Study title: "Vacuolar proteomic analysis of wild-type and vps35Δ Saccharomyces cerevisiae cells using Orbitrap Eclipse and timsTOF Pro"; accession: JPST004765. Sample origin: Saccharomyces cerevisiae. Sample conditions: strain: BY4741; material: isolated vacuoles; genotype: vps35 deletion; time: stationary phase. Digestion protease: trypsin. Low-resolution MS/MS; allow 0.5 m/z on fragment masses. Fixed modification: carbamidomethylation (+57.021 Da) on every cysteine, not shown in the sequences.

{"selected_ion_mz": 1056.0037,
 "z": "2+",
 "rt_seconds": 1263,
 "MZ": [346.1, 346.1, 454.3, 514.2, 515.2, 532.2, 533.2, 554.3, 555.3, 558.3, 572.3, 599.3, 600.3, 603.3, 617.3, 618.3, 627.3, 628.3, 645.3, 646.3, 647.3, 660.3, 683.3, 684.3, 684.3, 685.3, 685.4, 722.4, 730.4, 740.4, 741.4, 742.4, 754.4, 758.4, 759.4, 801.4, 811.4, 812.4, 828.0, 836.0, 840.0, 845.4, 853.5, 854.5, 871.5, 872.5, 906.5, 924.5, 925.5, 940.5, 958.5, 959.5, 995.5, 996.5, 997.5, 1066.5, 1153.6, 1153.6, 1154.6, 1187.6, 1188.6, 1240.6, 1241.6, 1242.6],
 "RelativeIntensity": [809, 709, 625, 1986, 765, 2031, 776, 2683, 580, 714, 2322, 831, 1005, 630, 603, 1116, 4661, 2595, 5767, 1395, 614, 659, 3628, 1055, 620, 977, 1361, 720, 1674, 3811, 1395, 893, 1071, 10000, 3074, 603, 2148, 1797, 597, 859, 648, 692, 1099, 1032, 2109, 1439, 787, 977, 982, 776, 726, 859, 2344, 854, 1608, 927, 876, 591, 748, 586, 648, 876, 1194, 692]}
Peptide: SVDDDLILSSAALQEYEDK
Est. probability: 0.99
Modified residues: none; Molecular formula: C90H143N21O37; Calculated monoisotopic mass: 2109.9954 Da; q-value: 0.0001; Taxon: Saccharomyces cerevisiae; Stretches of unproven order: S1-D5, Y16-K19
Ion assignments: y4 = 554.3, y5 = 683.3, y6 = 811.4, y7 = 924.5, y8 = 995.5, y9 = 1066.5, y10 = 1153.6, y11 = 1240.6, b5 = 532.2, b6 = 645.3, b7 = 758.4, b8 = 871.5, b9 = 958.5, b12 = 1187.6, y7-H2O = 906.5, b5-H2O = 514.2, b6-H2O = 627.3, b7-H2O = 740.4, b8-H2O = 853.5, b9-H2O = 940.5, a6 = 617.3, a7 = 730.4, b5 isotope = 533.2, y4 isotope = 555.3, b6 isotope = 646.3, y5 isotope = 684.3, b7-H2O isotope = 741.4, b7 isotope = 759.4, b8 isotope = 872.5, y8 isotope = 996.5